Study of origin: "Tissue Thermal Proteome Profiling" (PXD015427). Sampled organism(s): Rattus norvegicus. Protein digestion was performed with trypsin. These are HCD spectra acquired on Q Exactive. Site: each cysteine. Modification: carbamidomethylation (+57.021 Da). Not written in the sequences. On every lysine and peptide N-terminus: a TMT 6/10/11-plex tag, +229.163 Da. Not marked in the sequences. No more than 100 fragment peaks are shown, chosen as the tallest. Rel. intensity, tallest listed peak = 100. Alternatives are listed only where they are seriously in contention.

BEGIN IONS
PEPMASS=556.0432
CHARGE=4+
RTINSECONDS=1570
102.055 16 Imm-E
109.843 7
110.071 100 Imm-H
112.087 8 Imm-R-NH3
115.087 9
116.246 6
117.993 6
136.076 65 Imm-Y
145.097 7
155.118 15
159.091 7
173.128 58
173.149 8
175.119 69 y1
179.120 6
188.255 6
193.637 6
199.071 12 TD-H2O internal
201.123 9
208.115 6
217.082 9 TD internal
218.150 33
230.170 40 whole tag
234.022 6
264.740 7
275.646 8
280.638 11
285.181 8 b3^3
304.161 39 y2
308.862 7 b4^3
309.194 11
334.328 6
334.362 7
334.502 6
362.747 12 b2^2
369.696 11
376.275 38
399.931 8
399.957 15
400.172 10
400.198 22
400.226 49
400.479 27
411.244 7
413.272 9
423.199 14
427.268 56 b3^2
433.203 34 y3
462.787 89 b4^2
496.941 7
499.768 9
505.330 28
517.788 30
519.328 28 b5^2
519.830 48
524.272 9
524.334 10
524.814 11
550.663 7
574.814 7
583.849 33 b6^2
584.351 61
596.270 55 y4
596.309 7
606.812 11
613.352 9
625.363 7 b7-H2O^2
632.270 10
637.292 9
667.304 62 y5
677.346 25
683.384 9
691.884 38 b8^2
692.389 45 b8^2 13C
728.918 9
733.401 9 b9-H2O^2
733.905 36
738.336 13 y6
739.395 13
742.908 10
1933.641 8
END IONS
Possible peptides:
- KHEAIETDTAAYEER: high
Modifications: only the fixed ones
Chemical formula: C90[13C]8H155N23[15N]2O33
Mass error: +0.4 ppm
Share of listed intensity explained: 50%
Backbone bonds with an ion: 12 of 14
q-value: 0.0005
Order taken from the database: K1-H2, T7-D8